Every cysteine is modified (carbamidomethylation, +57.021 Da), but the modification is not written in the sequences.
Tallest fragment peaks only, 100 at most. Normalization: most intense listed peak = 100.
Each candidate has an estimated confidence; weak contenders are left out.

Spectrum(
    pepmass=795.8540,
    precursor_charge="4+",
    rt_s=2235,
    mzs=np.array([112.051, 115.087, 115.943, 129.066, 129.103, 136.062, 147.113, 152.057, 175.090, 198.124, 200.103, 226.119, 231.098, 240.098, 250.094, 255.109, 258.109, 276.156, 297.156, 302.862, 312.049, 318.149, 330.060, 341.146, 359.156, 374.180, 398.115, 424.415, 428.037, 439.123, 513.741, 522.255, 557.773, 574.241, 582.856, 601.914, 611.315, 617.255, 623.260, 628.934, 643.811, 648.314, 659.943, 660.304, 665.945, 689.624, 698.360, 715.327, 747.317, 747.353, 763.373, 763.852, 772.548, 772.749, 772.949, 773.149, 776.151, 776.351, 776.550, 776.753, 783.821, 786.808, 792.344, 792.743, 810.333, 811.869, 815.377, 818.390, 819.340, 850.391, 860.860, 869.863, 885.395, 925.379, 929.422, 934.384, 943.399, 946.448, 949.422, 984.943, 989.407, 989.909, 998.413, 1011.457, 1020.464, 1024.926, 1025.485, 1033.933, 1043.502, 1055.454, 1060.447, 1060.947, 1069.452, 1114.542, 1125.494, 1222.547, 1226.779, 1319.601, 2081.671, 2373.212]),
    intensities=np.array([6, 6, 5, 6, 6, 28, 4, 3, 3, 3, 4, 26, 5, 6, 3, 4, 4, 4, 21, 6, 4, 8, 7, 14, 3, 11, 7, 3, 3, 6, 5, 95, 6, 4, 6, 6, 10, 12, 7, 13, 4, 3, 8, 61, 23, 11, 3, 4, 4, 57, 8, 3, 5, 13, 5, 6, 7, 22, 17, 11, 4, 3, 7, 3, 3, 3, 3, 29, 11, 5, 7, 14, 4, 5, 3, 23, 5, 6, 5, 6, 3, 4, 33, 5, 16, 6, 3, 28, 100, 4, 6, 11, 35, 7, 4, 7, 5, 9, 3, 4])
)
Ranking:
1) AGET(+79.97)PSEEKKGEGDAATEQAAPQAPASSEEK (confidence 65%)
2) AGETPS(+79.97)EEKKGEGDAATEQAAPQAPASSEEK (confidence 30%)
These differ only in where the modification sits.
Protein: Neuromodulin (GAP43, P17677)
Location: 104-134
Peaks accounted for under the best match: 129.07 [b2], 129.10 [y1-H2O], 147.11 [y1], 198.12 [internal PQ-CO], 200.10 [internal QA], 226.12 [internal PQ], 231.10 [internal TE], 240.10 [b3-H2O], 258.11 [b3], 276.16 [y2], 297.16 [internal APQ], 341.15 [b4-H3PO4], 359.16 [internal TEQ], 374.18 [y7(2+)], 439.12 [b4], 513.74 [y10-NH3(2+)], 522.26 [y10(2+)], 557.77 [y11(2+)], 623.26 [b18(3+)], 648.31 [y13-H2O(2+)], 665.95 [b19(3+)], 689.62 [b20(3+)], 747.35 [y7], 763.85 [y15-NH3(2+)], 783.82 [b15(2+)], 810.33 [b16-H2O(2+)], 818.39 [y8], 819.34 [b16(2+)], 860.86 [b17-H2O(2+)], 869.86 [b17(2+)], 885.40 [b18-H3PO4(2+)], 925.38 [b18-H2O(2+)], 929.42 [y19(2+)], 934.38 [b18(2+)], 946.45 [y9], 949.42 [b19-H3PO4(2+)], 984.94 [b20-H3PO4(2+)], 989.41 [b19-H2O(2+)], 989.91 [b19-NH3(2+)], 998.41 [b19(2+)], 1020.46 [b21-H3PO4(2+)], 1024.93 [b20-H2O(2+)], 1025.49 [y10-H2O], 1033.93 [b20(2+)], 1043.50 [y10], 1060.45 [b21-H2O(2+)], 1060.95 [b21-NH3(2+)], 1069.45 [b21(2+)], 1114.54 [y11]

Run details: The specimen is from Homo sapiens. Experimental condition: material: brain tissue, entorhinal cortex; clinical group: Alzheimer's disease (Braak stage III-IV); extract: Fe(III)-IMAC phosphopeptide enrichment. Digested with trypsin. Which instrument and fragmentation? Q Exactive HF and HCD.